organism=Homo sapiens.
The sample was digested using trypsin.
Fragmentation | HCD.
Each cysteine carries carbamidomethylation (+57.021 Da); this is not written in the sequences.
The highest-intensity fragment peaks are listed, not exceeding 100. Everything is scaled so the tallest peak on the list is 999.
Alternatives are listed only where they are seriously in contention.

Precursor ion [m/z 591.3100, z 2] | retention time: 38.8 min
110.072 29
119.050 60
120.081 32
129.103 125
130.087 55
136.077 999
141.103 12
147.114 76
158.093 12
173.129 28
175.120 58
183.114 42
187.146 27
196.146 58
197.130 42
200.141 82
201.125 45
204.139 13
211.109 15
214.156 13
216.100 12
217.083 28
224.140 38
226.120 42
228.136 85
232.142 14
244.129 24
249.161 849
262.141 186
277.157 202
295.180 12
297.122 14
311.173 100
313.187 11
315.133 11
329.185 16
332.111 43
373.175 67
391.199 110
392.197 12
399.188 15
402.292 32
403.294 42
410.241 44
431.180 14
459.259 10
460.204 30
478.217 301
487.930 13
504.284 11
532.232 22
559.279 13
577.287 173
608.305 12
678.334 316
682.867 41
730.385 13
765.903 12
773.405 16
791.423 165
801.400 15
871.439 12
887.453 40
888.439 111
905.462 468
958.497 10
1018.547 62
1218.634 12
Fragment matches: 147.114 y(1) +K, 262.141 y(2) +D, 478.217 y(4) +SE, 577.287 y(5) +V, 678.334 y(6) +T, 905.462 y(8) +NL, 1018.547 y(9) +L, 277.157 b(2) +YL, 391.199 b(3) +N, 504.284 b(4) +L, 129.103 y(1)-H2O, 130.087 y(1)-NH3, 244.129 y(2)-H2O, 373.175 y(3)-H2O, 460.204 y(4)-H2O, 559.279 y(5)-H2O, 773.405 y(7)-H2O, 887.453 y(8)-H2O, 888.439 y(8)-NH3, 249.161 a(2), 173.129 internal TV-CO, 183.114 internal TV-H2O, 200.141 internal LN-CO, 201.125 internal TV, 217.083 internal SE, 228.136 internal LN, 311.173 internal NLT-H2O, 329.185 internal NLT, 332.111 internal SED, 431.180 internal VSED, 136.077 immonium Y
Likeliest peptide: YLNLTVSEDK, confident, 99%
Chemical formula: C52H84N12O19 | Mass error: +6.7 ppm | Intensity explained: 82% | Cleavages seen: 8 of 9 | Source protein: Histone-lysine N-methyltransferase SETMAR (SETMAR, Q53H47) | Observed mass: 1180.605 Da | Order taken from the database: S7-E8